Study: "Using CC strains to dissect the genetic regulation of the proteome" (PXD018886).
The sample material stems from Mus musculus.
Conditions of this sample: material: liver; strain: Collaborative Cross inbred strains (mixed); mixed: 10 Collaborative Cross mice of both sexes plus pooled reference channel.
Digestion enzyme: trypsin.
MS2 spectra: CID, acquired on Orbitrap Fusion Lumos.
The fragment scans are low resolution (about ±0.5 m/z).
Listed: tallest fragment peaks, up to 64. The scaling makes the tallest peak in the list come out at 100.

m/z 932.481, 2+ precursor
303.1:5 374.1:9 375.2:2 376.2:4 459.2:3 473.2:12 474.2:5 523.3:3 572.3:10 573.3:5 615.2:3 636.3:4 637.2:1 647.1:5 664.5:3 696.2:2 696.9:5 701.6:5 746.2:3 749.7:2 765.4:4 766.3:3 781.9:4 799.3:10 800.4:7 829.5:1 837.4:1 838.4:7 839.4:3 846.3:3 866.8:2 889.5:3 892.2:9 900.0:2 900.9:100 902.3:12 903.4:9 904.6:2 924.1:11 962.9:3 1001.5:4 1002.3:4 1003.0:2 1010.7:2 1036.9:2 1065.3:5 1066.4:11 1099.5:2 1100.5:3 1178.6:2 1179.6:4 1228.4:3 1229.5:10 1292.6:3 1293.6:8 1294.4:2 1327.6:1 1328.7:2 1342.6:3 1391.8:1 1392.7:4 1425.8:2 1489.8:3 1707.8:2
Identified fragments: 303.1 (b2), 374.1 (b3), 375.2 (b3 iso1), 376.2 (y1), 473.2 (b4), 474.2 (b4 iso1), 523.3 (y2), 572.3 (b5), 573.3 (b5 iso1), 636.3 (y3), 637.2 (y3 iso1), 765.4 (y4), 766.3 (y4 iso1), 799.3 (b7), 902.3 (y5), 903.4 (y5 iso1), 924.1 (prec-NH3++), 1099.5 (b9), 1178.6 (y7), 1228.4 (b10), 1292.6 (y8)
Putative peptide: [Acetyl]-MEAVVNLYHELM[Oxidation]K[TMT6plex]
Posterior probability: 0.99
Formula: C80[13C]4H135N18[15N]O24S2
Calculated mass: 1862.9473 Da
Intensity explained: 32%
Bonds covered: 11 of 12
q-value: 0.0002
Protein: Very long chain fatty acid elongase 1 (Elovl1, Q9JLJ5)
Location: 1-13
Species: Mus musculus
Measured neutral mass: 1862.947 Da
Order not fixed by the main ion series: M1-E2